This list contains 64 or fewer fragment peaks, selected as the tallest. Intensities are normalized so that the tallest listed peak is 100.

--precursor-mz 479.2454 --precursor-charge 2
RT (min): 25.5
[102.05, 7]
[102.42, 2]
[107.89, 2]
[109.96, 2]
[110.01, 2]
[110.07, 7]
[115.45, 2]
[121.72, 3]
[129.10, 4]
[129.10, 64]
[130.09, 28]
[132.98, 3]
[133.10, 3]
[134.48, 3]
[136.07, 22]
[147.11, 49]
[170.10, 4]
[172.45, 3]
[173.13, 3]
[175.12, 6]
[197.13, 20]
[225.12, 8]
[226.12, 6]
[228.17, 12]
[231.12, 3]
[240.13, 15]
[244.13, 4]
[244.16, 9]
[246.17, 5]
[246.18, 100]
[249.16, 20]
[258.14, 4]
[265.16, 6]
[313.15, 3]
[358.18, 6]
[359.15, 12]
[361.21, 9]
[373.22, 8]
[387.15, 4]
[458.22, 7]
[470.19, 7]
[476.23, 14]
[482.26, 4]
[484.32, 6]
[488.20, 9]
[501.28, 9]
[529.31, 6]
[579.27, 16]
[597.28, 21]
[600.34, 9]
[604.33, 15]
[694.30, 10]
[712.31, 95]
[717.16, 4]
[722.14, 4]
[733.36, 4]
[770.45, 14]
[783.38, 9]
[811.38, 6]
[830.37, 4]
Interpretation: [Gln->pyro-Glu]-QLEKDDVK
Match probability: 99%
PTMs: cyclisation to pyroglutamate on the N-terminus
Monoisotopic mass: 956.4815 Da
Precursor mass error: -5.5 ppm
Explained intensity: 73%
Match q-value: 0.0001
Precursor neutral mass: 956.476 Da
Annotation: E immonium at 102.05, y1-H2O at 129.10, y1-NH3 at 130.09, y1 at 147.11, a2 at 197.13, b2 at 225.12, y2-H2O at 228.17, EK-H2O internal at 240.13, KD internal at 244.13, y2 at 246.18, EK internal at 258.14, y6-H2O^2 at 358.18, KDD internal at 359.15, y3 at 361.21, y4-H2O at 458.22, y4 at 476.23, b4 at 482.26, EKDD internal at 488.20, b5-H2O at 579.27, b5 at 597.28, y5 at 604.33, b6-H2O at 694.30, b6 at 712.31, a7 at 783.38, b7 at 811.38

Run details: The digestion used trypsin. Peptides were fragmented with HCD and the spectra were recorded on Orbitrap Fusion Lumos.